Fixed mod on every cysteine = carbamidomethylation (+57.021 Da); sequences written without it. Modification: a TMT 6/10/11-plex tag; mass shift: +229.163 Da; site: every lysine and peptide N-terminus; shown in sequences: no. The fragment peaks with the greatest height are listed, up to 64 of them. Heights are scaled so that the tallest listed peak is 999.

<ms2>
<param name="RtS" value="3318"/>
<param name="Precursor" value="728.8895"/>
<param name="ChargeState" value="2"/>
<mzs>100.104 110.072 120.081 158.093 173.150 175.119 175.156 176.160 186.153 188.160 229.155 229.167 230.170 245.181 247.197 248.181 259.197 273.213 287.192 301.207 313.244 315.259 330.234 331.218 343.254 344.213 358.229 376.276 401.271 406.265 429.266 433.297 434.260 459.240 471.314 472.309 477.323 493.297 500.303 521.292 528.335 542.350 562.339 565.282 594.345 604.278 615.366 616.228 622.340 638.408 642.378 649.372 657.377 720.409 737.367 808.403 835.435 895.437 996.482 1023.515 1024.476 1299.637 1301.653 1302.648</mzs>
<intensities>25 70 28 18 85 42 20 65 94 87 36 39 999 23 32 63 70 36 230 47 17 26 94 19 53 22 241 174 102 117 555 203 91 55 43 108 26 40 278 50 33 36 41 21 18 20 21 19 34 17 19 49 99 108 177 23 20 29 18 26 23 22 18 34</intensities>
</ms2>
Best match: GFSTDASEGK - 99%
Mods: only the fixed ones; Elemental formula: C57[13C]8H103N13[15N]2O22; Calculated mass: 1455.7611 Da; Cleavages seen: 9 of 9; Taxon: Emiliania huxleyi; Measured neutral mass: 1455.764 Da; Specificity: one end was not made by the enzyme; Order not fixed by the main ion series: none
Peaks accounted for:
m/z 376.28: y1
m/z 433.30: y2
m/z 562.34: y3
m/z 649.37: y4
m/z 720.41: y5
m/z 835.44: y6
m/z 1023.52: y8
m/z 287.19: b1
m/z 434.26: b2
m/z 521.29: b3
m/z 622.34: b4
m/z 737.37: b5
m/z 808.40: b6
m/z 895.44: b7
m/z 1024.48: b8
m/z 259.20: a1
m/z 406.27: a2
m/z 493.30: a3
m/z 594.35: a4
m/z 996.48: a8
m/z 120.08: immonium F
m/z 230.17: cleaved tag

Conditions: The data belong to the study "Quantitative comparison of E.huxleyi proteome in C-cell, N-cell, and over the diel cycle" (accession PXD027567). The sample was prepared from Emiliania huxleyi. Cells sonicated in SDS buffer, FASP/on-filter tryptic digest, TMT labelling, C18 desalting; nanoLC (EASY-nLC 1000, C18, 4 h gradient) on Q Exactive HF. Protease: trypsin. Fragmentation by HCD; spectra measured on Q Exactive HF.